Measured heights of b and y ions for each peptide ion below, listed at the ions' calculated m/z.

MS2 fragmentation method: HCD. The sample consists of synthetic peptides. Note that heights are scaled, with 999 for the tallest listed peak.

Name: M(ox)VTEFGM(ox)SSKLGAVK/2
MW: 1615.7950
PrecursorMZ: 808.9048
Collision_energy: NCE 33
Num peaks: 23
147.113 322 y1
246.181 185 y2
247.111 999 b2
317.218 81 y3
348.159 435 b3
374.240 298 y4
468.763 33 y9^2
477.201 172 b4
487.324 232 y5
497.273 59 y10^2
570.808 194 y11^2
615.419 110 y6
624.270 43 b5
635.329 40 y12^2
685.853 254 y13^2
702.451 132 y7
735.387 50 y14^2
789.483 250 y8
936.518 98 y9
993.540 458 y10
1140.608 375 y11
1269.651 184 y12
1370.698 299 y13

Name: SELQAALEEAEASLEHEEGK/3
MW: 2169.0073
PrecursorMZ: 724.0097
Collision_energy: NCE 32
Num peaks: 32
147.113 43 y1
204.134 139 y2
217.082 999 b2
330.166 210 b3
333.177 76 y3
421.206 9 y7^2
458.225 66 b4
462.219 118 y4
500.241 34 y9^2
529.262 75 b5
564.762 31 y10^2
599.278 233 y5
600.281 158 y11^2
664.802 80 y12^2
728.321 159 y6
729.323 254 y13^2
785.865 205 y14^2
821.384 222 y15^2
841.405 129 y7
856.902 400 y16^2
920.932 89 y17^2
928.437 314 y8
971.468 10 b9
977.474 70 y18^2
999.474 364 y9
1128.517 240 y10
1199.554 261 y11
1328.596 191 y12
1457.639 150 y13
1570.723 51 y14
1571.744 47 b15
1641.760 26 y15

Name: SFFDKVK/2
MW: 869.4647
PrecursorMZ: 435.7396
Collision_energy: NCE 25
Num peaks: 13
147.113 49 y1
235.108 229 b2
246.181 24 y2
318.689 64 y5^2
374.276 72 y3
382.176 12 b3
392.224 147 y6^2
489.303 144 y4
497.203 17 b4
625.298 13 b5
636.372 999 y5
724.366 41 b6
783.440 40 y6

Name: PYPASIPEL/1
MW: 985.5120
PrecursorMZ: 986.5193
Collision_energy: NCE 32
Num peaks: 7
261.123 845 b2
358.197 999 y3
429.213 819 b4
471.281 111 y4
516.245 612 b5
629.329 205 b6
726.403 237 y7

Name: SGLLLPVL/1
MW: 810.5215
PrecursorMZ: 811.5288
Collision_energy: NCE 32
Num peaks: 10
132.102 5 y1
145.061 6 b2
231.170 76 y2
258.145 999 b3
328.223 553 y3
371.229 539 b4
441.307 95 y4
484.313 76 b5
581.366 16 b6
680.434 6 b7

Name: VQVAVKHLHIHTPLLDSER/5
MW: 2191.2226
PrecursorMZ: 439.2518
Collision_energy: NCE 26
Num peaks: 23
175.119 133 y1
196.100 31 y3^2
228.134 276 b2
253.614 45 y4^2
304.162 97 y2
310.156 38 y5^2
327.203 41 b3
391.194 594 y3
398.240 10 b4
415.224 29 y7^2
421.588 54 b11^3
455.270 180 b12^3
487.621 76 b13^3
506.221 999 y4
506.806 7 b9^2
525.316 142 b14^3
619.305 243 y5
622.683 7 y16^3
631.878 77 b11^2
682.401 202 b12^2
732.389 20 y6
787.470 92 b14^2
829.441 18 y7

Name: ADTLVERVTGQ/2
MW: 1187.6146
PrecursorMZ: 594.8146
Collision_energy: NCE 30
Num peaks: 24
147.076 296 y1
187.071 260 b2
204.098 304 y2
288.119 422 b3
305.146 145 y3
393.211 7 b7^2
394.717 31 y7^2
401.203 146 b4
404.214 22 y4
442.745 7 b8^2
451.259 23 y8^2
493.269 29 b9^2
500.271 45 b5
501.783 20 y9^2
560.315 149 y5
689.358 664 y6
785.415 72 b7
788.426 999 y7
884.484 134 b8
901.510 236 y8
985.531 221 b9
1002.558 105 y9
1042.553 72 b10
1117.585 15 y10

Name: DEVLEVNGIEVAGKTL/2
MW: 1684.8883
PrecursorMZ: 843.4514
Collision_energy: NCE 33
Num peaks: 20
132.102 19 y1
233.150 93 y2
245.077 999 b2
344.145 640 b3
361.245 62 y3
418.266 152 y4
457.229 118 b4
489.303 164 y5
586.272 108 b5
588.372 80 y6
685.340 31 b6
717.414 78 y7
727.380 5 b14^2
830.498 12 y8
856.405 25 b8
887.520 56 y9
1001.563 96 y10
1100.631 68 y11
1229.674 67 y12
1342.758 42 y13

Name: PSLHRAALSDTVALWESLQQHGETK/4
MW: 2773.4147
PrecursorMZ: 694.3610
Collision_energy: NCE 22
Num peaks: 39
147.113 159 y1
185.092 185 b2
248.160 450 y2
286.145 65 y5^2
298.176 71 b3
350.175 57 y6^2
367.209 221 b7^2
414.204 65 y7^2
423.751 424 b8^2
434.225 155 y4
467.267 198 b9^2
514.262 191 y9^2
524.780 188 b10^2
571.283 155 y5
575.304 393 b11^2
578.783 165 y10^2
583.309 108 b16^3
612.320 89 b17^3
624.838 442 b12^2
660.357 999 b13^2
671.823 420 y11^2
681.344 478 y18^3
699.342 189 y6
716.899 812 b14^2
728.365 387 y12^2
763.884 571 y13^2
781.073 171 b21^3
809.939 244 b15^2
813.418 201 y14^2
826.423 220 y22^3
827.401 309 y7
843.094 142 b23^3
863.942 181 y15^2
864.117 310 y23^3
874.460 106 b16^2
893.128 400 y24^3
921.455 223 y16^2
964.971 210 y17^2
1027.517 140 y9

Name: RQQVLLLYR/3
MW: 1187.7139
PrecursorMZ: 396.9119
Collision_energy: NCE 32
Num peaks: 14
143.087 19 b2^2
175.119 433 y1
207.116 177 b3^2
256.651 31 b4^2
285.167 238 b2
338.182 321 y2
413.226 920 b3
451.266 590 y3
512.294 713 b4
564.350 999 y4
625.378 286 b5
677.434 329 y5
738.462 52 b6
776.503 23 y6

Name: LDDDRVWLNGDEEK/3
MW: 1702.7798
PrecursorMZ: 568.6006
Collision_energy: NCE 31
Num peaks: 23
147.113 233 y1
229.118 421 b2
276.155 122 y2
346.148 14 y6^2
357.674 12 b6^2
405.198 89 y3
450.714 82 b7^2
507.256 28 b8^2
520.225 42 y4
564.278 15 b9^2
577.246 213 y5
615.273 69 b5
623.315 94 y10^2
680.828 883 y11^2
691.289 404 y6
714.342 148 b6
738.342 685 y12^2
779.344 16 b13^2
795.855 999 y13^2
804.373 177 y7
900.421 255 b7
990.453 50 y8
1013.505 44 b8

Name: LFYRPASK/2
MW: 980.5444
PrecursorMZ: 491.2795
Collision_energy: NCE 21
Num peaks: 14
147.113 212 y1
234.145 101 y2
261.160 479 b2
361.203 99 y6^2
402.235 164 y4
418.227 31 b7^2
424.223 17 b3
434.737 326 y7^2
558.336 106 y5
580.324 151 b4
721.399 999 y6
748.414 124 b6
835.446 214 b7
868.468 217 y7